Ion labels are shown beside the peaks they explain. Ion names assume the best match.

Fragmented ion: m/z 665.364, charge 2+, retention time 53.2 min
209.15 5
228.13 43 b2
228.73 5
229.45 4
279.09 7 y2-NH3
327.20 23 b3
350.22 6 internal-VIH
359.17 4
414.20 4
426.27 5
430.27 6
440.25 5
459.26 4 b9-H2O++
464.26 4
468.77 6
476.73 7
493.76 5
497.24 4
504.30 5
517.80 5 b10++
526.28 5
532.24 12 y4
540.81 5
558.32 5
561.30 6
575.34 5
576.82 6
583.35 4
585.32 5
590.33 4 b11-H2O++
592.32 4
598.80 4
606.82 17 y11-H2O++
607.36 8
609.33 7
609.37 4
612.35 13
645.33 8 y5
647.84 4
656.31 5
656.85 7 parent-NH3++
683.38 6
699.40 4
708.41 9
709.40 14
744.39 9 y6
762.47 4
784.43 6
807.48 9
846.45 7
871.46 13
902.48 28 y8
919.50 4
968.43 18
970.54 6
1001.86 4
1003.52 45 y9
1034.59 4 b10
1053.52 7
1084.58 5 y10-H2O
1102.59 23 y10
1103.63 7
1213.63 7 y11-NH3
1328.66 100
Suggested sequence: VQVTGTVIHVYN
Estimated confidence: 0.99
Elemental formula: C60H96N16O18
Bonds covered: 7 of 11
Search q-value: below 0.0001
Organism: Flavobacterium johnsoniae
Measured neutral mass: 1328.713 Da

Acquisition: This sample is of Flavobacterium johnsoniae origin. Sample conditions: medium: CYE medium. Cleaved with trypsin. Data were collected on timsTOF Pro.